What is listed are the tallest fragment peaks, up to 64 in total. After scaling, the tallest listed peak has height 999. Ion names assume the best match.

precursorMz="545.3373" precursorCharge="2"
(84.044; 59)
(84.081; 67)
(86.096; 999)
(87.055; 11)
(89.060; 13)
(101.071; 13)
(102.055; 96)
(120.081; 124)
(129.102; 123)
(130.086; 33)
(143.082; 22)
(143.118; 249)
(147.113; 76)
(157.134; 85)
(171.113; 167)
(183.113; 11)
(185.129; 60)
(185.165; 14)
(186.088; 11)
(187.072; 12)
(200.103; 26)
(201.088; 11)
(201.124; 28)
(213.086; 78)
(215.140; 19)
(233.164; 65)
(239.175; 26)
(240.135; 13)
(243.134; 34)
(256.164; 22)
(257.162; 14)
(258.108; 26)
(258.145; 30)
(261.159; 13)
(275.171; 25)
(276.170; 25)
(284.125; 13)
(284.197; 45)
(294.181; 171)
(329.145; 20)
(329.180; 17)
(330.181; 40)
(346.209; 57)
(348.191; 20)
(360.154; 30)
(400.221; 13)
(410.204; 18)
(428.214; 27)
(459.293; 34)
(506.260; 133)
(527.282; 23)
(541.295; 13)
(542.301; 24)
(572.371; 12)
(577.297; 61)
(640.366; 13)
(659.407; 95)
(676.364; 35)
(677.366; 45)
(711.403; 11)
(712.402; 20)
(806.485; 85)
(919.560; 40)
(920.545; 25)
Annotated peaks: y1 = 147.113 | y2 = 275.171 | y3 = 346.209 | y4 = 459.293 | y5 = 572.371 | y6 = 659.407 | y8 = 919.560 | b2 = 171.113 | b3 = 284.197 | y1-18 = 129.102 | y1-17 = 130.086 | y2-18 = 257.162 | y2-17 = 258.145 | y3-17 = 329.180 | a2 = 143.118 | int LA-28 = 157.134 | int SL-18 = 183.113 | int LA = 185.129 | int AQ = 200.103 | int SL = 201.124 | int IF-28 = 233.164 | int IF = 261.159 | int IFS-18 = 330.181 | int IFS = 348.191 | immonium Q-17 = 84.044 | immonium K-17 = 84.081 | immonium L/I = 86.096 | immonium Q = 101.071 | immonium F = 120.081
Rank 1: AVIFSLLAQK
Confidence in the match: near certain
Formula: C52H88N12O13
Monoisotopic mass: 1088.6594 Da
Precursor error: +0.6 ppm
Bond coverage: 8 of 9
Source protein: 3-phosphoshikimate 1-carboxyvinyltransferase (aroA, P56197)
Residues: 17-26
Organism: Helicobacter pylori
Measured neutral mass: 1088.660 Da

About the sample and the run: Conditions of this sample: organism: Helicobacter pylori. The peptides result from digestion with trypsin.